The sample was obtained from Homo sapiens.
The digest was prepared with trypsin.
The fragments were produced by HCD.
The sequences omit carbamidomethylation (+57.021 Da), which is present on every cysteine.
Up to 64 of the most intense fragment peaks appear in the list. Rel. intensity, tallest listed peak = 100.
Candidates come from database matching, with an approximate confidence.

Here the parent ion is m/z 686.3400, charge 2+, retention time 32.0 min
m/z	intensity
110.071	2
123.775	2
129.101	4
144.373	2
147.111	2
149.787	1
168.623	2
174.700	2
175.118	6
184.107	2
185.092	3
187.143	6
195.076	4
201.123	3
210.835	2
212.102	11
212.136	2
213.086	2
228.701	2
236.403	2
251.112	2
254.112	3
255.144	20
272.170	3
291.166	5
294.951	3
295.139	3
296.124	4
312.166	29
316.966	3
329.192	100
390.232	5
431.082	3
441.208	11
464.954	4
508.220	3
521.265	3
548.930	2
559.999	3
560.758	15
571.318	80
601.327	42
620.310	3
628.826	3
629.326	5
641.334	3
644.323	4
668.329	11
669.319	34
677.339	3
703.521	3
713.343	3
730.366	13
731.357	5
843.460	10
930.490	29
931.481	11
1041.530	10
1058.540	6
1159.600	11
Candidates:
- NPTQSLEPNVGSK via the M+1 peak (likely, 80%)
- N(deam)PTQSLEPNVGSK (unlikely, 10%)
The 1 Da shift has two readings: isotope or deamidation.
Protein: Protein FAM171B (FAM171B, Q6P995)
Residues: 480-492
Organism: Homo sapiens
Measured neutral mass: 1370.665 Da (M+1 peak)
Assignments under the best match:
129.101,y1-H2O
147.111,y1
184.107,a2
195.076,b2-NH3
212.102,b2
291.166,y3
295.139,b3-H2O
296.124,b3-NH3
390.232,y4
441.208,b4
521.265,y10-NH3++
601.327,y6
620.310,y12-NH3++
628.826,y12++
629.326,y12++ isotope
641.334,b6
677.339,parent-NH3++
713.343,y7-NH3
730.366,y7
843.460,y8
930.490,y9
1041.530,y10-NH3
1058.540,y10
1159.600,y11